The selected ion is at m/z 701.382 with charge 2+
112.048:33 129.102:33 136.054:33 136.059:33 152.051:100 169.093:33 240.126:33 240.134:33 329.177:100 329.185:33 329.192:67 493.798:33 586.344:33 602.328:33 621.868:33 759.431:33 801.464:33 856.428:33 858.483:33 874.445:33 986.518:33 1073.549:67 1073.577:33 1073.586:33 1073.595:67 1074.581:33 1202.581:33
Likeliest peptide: KAPPPPAAAGGASPAAA - 60%
Peaks accounted for:
| m/z | ion |
|---|---|
| 329.185 | y4 |
| 801.464 | b9 |
| 858.483 | b10 |
| 1073.577 | b13 |
| 1074.581 | b13 M+1 |

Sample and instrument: Taxonomy: Chlamydomonas reinhardtii. The protease here was trypsin. Tandem mass spectra were obtained on TripleTOF 5600.